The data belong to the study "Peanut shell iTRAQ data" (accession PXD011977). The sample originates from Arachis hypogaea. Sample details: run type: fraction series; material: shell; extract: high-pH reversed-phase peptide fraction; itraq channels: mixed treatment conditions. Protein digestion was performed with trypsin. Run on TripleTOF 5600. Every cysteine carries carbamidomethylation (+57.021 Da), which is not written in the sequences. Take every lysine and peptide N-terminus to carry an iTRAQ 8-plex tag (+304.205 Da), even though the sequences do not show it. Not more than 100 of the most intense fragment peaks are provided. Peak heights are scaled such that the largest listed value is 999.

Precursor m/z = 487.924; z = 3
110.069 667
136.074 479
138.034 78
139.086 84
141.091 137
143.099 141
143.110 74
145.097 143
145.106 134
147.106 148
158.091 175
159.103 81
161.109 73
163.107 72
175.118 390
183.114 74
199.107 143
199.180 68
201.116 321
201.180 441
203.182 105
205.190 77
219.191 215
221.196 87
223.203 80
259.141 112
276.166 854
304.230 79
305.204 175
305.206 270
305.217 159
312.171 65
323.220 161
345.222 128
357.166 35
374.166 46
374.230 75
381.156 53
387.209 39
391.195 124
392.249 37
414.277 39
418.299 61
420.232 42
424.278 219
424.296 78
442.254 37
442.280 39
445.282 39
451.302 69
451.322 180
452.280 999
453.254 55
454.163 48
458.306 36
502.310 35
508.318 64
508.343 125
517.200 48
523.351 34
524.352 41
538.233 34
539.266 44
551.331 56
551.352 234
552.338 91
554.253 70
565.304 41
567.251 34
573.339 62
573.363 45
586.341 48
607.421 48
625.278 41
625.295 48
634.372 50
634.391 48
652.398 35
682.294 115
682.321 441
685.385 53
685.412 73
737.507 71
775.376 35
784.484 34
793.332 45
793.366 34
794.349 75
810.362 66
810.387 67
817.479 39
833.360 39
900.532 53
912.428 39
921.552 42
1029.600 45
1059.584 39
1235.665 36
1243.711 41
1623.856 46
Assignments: y1 +R (175.118) | y2 +T (276.166) | y3 +D (391.195) | y4 +Y (554.253) | y5 +A (625.295) | y6 +G (682.321) | y7 +Q (810.387) | b1 +F (452.280) | b2 +V (551.352) | b3 +T (652.398) | y1-NH3 (158.091) | y2-NH3 (259.141) | y3-NH3 (374.166) | y7-NH3 (793.332) | b3-H2O (634.391) | a1 (424.278) | a2 (523.351) | imm Y (136.074)
Candidate: FVTQGAYDTR
Estimated confidence: firm, 99%
Other candidates: nothing close
Elemental formula: C58[13C]7H100N17[15N]O20; Backbone bonds with an ion: 9 of 9; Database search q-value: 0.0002